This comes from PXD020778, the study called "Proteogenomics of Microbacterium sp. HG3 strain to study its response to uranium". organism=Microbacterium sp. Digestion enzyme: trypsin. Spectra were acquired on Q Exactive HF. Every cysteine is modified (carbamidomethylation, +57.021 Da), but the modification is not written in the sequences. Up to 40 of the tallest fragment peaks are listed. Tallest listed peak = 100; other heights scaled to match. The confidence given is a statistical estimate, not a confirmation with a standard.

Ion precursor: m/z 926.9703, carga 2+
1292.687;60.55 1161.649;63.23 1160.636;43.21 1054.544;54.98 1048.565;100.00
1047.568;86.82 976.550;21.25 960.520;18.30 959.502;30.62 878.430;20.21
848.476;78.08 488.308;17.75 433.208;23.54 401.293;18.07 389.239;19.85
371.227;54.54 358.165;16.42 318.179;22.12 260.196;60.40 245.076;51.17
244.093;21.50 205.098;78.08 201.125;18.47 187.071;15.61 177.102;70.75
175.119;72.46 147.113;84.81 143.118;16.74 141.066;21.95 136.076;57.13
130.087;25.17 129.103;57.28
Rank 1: GFLDEMLAQGTTTVEIK
Match confidence: 0.99
Monoisotopic mass: 1851.9288 Da; Intensity explained: 63%; Protein: Imidazolonepropionase (hutI, A0ACD4B7A1)
Annotated peaks: [(147.113, "y1"), (260.196, "y2"), (389.239, "y3"), (488.308, "y4"), (848.476, "y8"), (1047.568, "y10"), (205.098, "b2"), (318.179, "b3"), (433.208, "b4"), (129.103, "y1-H2O"), (130.087, "y1-NH3"), (371.227, "y3-H2O"), (959.502, "y9-NH3"), (177.102, "a2"), (201.125, "TV internal"), (245.076, "DE internal"), (1048.565, "y10 isotope")]